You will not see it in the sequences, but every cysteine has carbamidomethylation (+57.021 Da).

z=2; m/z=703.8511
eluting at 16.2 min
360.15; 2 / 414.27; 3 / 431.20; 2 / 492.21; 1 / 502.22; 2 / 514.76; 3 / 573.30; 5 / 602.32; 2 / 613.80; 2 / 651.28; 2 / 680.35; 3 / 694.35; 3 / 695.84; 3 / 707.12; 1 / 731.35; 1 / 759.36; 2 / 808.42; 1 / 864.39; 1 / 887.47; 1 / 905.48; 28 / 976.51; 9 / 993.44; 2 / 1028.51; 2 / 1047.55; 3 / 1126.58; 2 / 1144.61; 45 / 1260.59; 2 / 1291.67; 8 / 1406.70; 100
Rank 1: DFPAAPQHEPAVK
ID confidence: 0.99
PTMs: none
Precursor error: -8.1 ppm
Share of listed intensity explained: 88%
Bonds covered: 9 of 12
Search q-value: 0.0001
Species: Periconia digitata
Precursor neutral mass: 1405.688 Da
Fragment annotation: 1406.70 -> prec, 1144.61 -> y11, 905.48 -> y8, 976.51 -> y9, 1291.67 -> y12, 414.27 -> y4, 1047.55 -> y10, 993.44 -> b9, 1126.58 -> y11-H2O, 431.20 -> b4, 1260.59 -> b12, 502.22 -> b5, 360.15 -> b3, 808.42 -> y7, 887.47 -> y8-H2O, 864.39 -> b8, 492.21 -> PQHE internal

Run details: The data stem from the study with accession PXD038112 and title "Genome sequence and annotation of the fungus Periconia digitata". The sample derives from Periconia digitata. Sample details: strain: Y3 (CNCM I-4278); material: mycelium. Digestion protease: trypsin. What were the spectra measured on? timsTOF Pro.